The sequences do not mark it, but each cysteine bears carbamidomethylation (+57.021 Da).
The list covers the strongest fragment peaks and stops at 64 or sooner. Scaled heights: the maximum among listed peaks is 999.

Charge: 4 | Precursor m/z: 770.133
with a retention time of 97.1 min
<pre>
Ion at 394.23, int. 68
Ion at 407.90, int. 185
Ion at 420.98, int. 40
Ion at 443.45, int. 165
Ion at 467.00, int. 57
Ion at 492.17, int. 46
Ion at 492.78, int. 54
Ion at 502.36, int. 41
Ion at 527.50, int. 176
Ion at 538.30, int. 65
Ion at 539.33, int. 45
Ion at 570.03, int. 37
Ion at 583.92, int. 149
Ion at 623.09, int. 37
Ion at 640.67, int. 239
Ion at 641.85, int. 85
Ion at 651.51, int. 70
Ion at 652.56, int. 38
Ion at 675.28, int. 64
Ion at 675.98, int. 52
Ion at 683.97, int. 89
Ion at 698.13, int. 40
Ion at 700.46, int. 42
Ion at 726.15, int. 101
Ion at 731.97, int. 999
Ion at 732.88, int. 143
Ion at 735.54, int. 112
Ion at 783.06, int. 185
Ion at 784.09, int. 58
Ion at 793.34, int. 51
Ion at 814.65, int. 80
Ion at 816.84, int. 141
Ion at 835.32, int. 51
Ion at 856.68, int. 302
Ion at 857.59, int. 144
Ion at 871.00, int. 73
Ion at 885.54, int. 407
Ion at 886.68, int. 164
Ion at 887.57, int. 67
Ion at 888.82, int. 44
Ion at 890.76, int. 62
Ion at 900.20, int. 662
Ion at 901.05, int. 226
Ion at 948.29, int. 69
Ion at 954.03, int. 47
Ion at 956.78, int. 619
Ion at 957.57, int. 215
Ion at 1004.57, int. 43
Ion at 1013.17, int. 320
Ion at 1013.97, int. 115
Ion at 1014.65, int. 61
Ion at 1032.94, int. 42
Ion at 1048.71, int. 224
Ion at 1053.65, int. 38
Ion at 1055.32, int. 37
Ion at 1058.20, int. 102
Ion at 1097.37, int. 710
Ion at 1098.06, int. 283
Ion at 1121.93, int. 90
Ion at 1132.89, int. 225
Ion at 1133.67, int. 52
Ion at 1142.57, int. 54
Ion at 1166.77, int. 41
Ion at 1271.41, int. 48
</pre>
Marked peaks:
502.36,y8^2+
783.06,y13^2+
856.68,y14^2+ +F
956.78,y16^2+ +LS
1013.17,y17^2+ +I
1048.71,y18^2+ +A
1097.37,y19^2+ +P
731.97,y19^3+
538.30,b4
651.51,b5 +L
814.65,b6 +Y
407.90,b6^2+
885.54,b7 +A
443.45,b7^2+
1053.65,b9 +PA
527.50,b9^2+
1166.77,b10 +I
583.92,b10^2+
683.97,b12^2+ +LS
640.67,b11^2+ or y10^2+
900.20,b16^2+ or y15^2+
1098.06,b19-NH3^2+ or b19-H2O^2+
652.56,b5 isotope
886.68,b7 isotope
Suggested sequence: RHPFLYAPAILSFAVDFEHALQSCCK
Estimated confidence: 0.99
Chemical formula: C141H209N37O37S2
Theoretical neutral mass: 3076.5052 Da
Protein match: Albumin (ALB, P19121)
Protein positions: 173-198
Measured neutral mass: 3076.503 Da
Residues whose order the peaks leave open: R1-F4, L11-S12, A14-E18, H19-K26

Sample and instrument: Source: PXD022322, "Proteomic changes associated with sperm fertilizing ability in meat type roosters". Sampled organism(s): Gallus gallus. Experimental condition: material: spermatozoa. Digestion protease: trypsin. The mass spectrometer used for acquisition was LTQ Orbitrap Velos. Fragment masses are of low resolution, good to about 0.5 m/z.